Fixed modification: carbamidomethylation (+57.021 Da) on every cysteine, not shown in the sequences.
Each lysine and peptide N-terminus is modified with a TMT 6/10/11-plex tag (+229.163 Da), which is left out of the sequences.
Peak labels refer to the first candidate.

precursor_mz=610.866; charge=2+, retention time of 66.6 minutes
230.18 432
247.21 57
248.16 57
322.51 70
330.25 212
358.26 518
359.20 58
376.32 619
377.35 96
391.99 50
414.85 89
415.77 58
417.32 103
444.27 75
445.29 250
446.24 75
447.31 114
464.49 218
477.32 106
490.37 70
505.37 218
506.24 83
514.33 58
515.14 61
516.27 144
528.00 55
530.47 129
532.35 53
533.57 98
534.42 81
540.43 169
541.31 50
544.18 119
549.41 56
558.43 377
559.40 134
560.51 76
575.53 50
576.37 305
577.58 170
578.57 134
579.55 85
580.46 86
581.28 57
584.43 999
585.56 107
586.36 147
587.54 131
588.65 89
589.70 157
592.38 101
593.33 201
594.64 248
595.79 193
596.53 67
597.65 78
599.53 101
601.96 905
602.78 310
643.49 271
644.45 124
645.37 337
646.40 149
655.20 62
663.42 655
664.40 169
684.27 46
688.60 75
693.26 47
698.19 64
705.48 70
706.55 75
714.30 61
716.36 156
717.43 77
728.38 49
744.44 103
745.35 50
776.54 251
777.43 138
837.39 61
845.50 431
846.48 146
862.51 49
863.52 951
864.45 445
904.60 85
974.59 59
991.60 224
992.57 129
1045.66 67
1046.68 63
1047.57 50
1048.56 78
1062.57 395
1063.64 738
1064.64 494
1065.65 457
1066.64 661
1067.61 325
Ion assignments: 376.32 = y(1) +K, 505.37 = y(2) +E, 576.37 = y(3) +A, 663.42 = y(4) +S, 776.54 = y(5) +L, 863.52 = y(6) +S, 358.26 = b(1) +Q, 445.29 = b(2) +S, 558.43 = b(3) +L, 645.37 = b(4) +S, 716.36 = b(5) +A, 845.50 = b(6) +E, 540.43 = b(3)-H2O, 330.25 = a(1), 417.32 = a(2), 530.47 = a(3), 601.96 = prec-H2O^2+, 377.35 = y(1) isotope, 446.24 = b(2) isotope, 506.24 = y(2) isotope, 664.40 = y(4) isotope, 717.43 = b(5) isotope, 777.43 = y(5) isotope, 864.45 = y(6) isotope
Likeliest peptide: QSLSAEK (almost certain, 99%)
Molecular formula: C47[13C]8H95N11[15N]2O17 | Theoretical neutral mass: 1219.7178 Da | Share of listed intensity explained: 40% | Backbone bonds with an ion: 6 of 6 | Protein match: Endothelial cell-specific chemotaxis regulator (ECSCR, Q19T08) | Organism: Homo sapiens | Observed mass: 1219.717 Da | Residues whose order the peaks leave open: none

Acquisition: Organism(s): Homo sapiens. On-bead tryptic digestion of proximity-labeled proteins, TMT 11-plex labeling, high-pH reversed-phase fractionation into eight fractions; nanoLC C18 50 cm, Orbitrap Fusion with multinotch SPS-MS3 quantitation. The digest was prepared with trypsin. Fragment spectra were generated by CID and measured on Orbitrap Fusion. Low-resolution MS/MS; allow 0.5 m/z on fragment masses.